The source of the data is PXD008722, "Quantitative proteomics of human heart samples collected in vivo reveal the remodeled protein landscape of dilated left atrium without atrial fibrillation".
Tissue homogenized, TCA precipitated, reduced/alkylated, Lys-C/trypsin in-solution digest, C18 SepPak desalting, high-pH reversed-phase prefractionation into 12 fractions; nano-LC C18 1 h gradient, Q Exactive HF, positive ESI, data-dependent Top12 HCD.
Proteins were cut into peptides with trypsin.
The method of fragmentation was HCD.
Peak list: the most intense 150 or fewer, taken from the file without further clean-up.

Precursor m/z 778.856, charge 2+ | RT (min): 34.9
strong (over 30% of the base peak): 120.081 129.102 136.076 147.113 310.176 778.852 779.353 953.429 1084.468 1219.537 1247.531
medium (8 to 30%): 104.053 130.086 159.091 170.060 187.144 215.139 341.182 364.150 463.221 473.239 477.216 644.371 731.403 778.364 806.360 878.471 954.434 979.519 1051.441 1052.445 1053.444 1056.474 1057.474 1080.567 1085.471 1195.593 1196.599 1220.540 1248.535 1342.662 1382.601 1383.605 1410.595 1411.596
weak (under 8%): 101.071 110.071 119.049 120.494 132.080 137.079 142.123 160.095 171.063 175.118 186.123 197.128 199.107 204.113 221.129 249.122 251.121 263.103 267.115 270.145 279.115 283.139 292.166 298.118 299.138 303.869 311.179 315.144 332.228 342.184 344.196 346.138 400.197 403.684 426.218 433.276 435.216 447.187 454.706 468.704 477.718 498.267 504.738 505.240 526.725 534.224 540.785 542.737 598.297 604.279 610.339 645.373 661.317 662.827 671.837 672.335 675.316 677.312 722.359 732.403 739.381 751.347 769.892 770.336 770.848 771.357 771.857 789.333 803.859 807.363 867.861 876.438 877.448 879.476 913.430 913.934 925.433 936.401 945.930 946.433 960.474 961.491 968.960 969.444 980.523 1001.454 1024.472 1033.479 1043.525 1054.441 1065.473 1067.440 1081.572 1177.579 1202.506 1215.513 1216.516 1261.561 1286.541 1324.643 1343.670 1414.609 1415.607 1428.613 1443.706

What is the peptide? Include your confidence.
  MFRQNEFMYYK: confident

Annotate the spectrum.
| m/z | ion |
|---|---|
| 147.113 | y1 |
| 310.176 | y2 |
| 473.239 | y3 |
| 604.279 | y4 |
| 751.347 | y5 |
| 279.115 | b2 |
| 435.216 | b3 |
| 677.312 | b5 |
| 806.360 | b6 |
| 403.684 | b6++ |
| 953.429 | b7 |
| 477.216 | b7++ |
| 1084.468 | b8 |
| 542.737 | b8++ |
| 1247.531 | b9 |
| 1410.595 | b10 |
| 129.102 | y1-H2O |
| 130.086 | y1-NH3 |
| 292.166 | y2-H2O |
| 1261.561 | y9-NH3 |
| 789.333 | b6-NH3 |
| 936.401 | b7-NH3 |
| 468.704 | b7-NH3++ |
| 1067.440 | b8-NH3 |
| 534.224 | b8-NH3++ |
| 251.121 | a2 |
| 778.364 | a6 |
| 925.433 | a7 |
| 1056.474 | a8 |
| 1219.537 | a9 |
| 1382.601 | a10 |
| 770.336 | precursor-NH3++ |
| 778.852 | precursor++ |
| 101.071 | imm Q |
| 104.053 | imm M |
| 120.081 | imm F |
| 136.076 | imm Y |
| 137.079 | imm Y iso1 |
| 311.179 | y2 iso1 |
| 477.718 | b7++ iso1 |
| 779.353 | precursor++ iso1 |
| 807.363 | b6 iso1 |
| 954.434 | b7 iso1 |
| 1057.474 | a8 iso1 |
| 1085.471 | b8 iso1 |
| 1220.540 | a9 iso1 |
| 1248.535 | b9 iso1 |
| 1383.605 | a10 iso1 |
| 1411.596 | b10 iso1 |
Probable second peptide in the scan: LTFDTTFSPNTGKK, charge 2, m/z 778.90; its peaks: b2 215.139, y3 332.228, y4 433.276, y6 644.371, y7 731.403, y8 878.471, b8 913.430, y9 979.519, y10 1080.567, y11 1195.593, y12 1342.662, y13 1443.706